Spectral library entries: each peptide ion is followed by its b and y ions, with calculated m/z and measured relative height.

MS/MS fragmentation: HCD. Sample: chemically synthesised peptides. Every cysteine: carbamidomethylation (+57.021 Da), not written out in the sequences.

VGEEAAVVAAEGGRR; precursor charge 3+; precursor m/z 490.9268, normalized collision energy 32
157.097 <0.06> "b2"
175.119 <0.04> "y1"
286.140 <0.03> "b3"
358.694 <0.02> "y7^2+"
408.228 <0.09> "y8^2+"
445.263 <0.02> "y4"
457.762 <0.09> "y9^2+"
493.281 <0.14> "y10^2+"
528.799 <0.20> "y11^2+"
557.257 <0.02> "b6"
574.306 <0.02> "y5"
593.320 <0.25> "y12^2+"
645.343 <0.01> "y6"
648.831 <0.03> "b14^2+"
657.842 <0.23> "y13^2+"
686.352 <1.00> "y14^2+"
716.380 <0.02> "y7"
815.448 <0.02> "y8"

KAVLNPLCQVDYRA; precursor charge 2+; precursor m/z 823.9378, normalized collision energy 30
200.139 <0.08> "b2"
246.156 <0.03> "y2"
299.208 <0.17> "b3"
409.219 <0.68> "y3"
412.292 <0.27> "b4"
524.246 <0.08> "y4"
526.335 <0.11> "b5"
561.274 <0.09> "y9^2+"
618.296 <0.03> "y10^2+"
623.315 <0.04> "y5"
736.472 <0.04> "b7"
751.373 <0.06> "y6"
779.414 <0.05> "b13^2+"
896.502 <0.02> "b8"
911.404 <0.15> "y7"
1024.488 <0.08> "y8"
1121.541 <1.00> "y9"
1123.629 <0.02> "b10"
1235.584 <0.36> "y10"
1238.656 <0.11> "b11"
1348.668 <0.17> "y11"
1447.736 <0.05> "y12"
1518.773 <0.02> "y13"

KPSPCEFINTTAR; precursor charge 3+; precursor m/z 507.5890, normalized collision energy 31
157.097 <0.02> "b3^2+"
175.119 <0.07> "y1"
226.155 <0.09> "b2"
246.156 <0.05> "y2"
281.651 <0.01> "y5^2+"
285.639 <0.01> "b5^2+"
313.187 <0.03> "b3"
347.204 <0.15> "y3"
350.160 <0.05> "b6^2+"
410.240 <0.02> "b4"
423.694 <0.04> "b7^2+"
448.251 <0.28> "y4"
562.294 <1.00> "y5"
570.270 <0.11> "b5"
604.790 <0.01> "y10^2+"
675.378 <0.27> "y6"
699.313 <0.52> "b6"
822.447 <0.06> "y7"
846.381 <0.60> "b7"
951.489 <0.02> "y8"
959.466 <0.07> "b8"
1073.508 <0.02> "b9"